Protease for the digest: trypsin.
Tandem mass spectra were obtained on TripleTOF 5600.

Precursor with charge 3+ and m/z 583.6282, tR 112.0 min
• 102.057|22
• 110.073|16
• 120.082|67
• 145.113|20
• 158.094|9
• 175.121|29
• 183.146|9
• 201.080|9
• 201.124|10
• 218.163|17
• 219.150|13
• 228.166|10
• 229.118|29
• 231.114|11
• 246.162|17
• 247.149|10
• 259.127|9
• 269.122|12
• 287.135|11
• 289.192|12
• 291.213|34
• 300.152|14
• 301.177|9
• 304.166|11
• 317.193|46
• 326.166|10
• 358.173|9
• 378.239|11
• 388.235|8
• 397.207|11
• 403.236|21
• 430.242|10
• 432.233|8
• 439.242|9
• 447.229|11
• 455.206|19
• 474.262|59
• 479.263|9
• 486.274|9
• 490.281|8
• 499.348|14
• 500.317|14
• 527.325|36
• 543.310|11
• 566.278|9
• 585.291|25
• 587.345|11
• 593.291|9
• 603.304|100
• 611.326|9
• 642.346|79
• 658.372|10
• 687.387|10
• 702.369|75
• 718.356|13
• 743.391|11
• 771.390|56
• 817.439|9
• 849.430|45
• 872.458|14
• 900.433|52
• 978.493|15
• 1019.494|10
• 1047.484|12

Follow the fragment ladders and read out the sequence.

The precursor appears at m/z 583.6282 with charge 3+; its neutral mass is 1747.863 Da.

y series, reading in from the C-terminus, initial value water plus a proton (19.018):
y1 175.121: +156.103 = R
y2 304.166: +129.045 = E
y3 403.236: +99.070 = V
y4 474.262: +71.026 = A
y5 603.304: +129.042 = E
y6 702.369: +99.065 = V
y7 849.430: +147.061 = F
From the last y ion up to MH+: 899.44 = a gap, left open

b ions read from the N-terminal end; the starting point is a proton (1.007):
b2 317.193: +316.186 = possibly A + T, after taking off the terminal +144.10 (order not shown)
b4 527.325: +210.132 = possibly L/I + P (order not shown)
b5 642.346: +115.021 = D
b6 771.390: +129.044 = E
b7 900.433: +129.043 = E
b8 1047.484: +147.051 = F

Result: (316.186 Da)(210.132 Da)DEEFVEAVER, incomplete where a mass is shown.

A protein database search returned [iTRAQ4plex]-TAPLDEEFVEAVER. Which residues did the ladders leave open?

[iTRAQ4plex]-TA weighs 316.187, for the gap of 316.186.
PL weighs 210.137, for the gap of 210.132.
Whole peptide: calculated 1747.875 Da, measured 1747.863.

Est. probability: 99%
Labelled peaks: 603.304 = y5; 642.346 = b5; 702.369 = y6; 120.082 = imm. F; 474.262 = y4; 771.390 = b6; 900.433 = b7; 317.193 = b2; 849.430 = y7; 527.325 = b4; 229.118 = y4-NH3 2+; 175.121 = y1; 585.291 = y5-H2O; 403.236 = y3; 455.206 = int PLDE; 218.163 = a1; 978.493 = y8; 300.152 = int VEA; 289.192 = a2; 1047.484 = b8; 287.135 = y2-NH3; 397.207 = int APLD; 304.166 = y2; 326.166 = int PLD; 158.094 = y1-NH3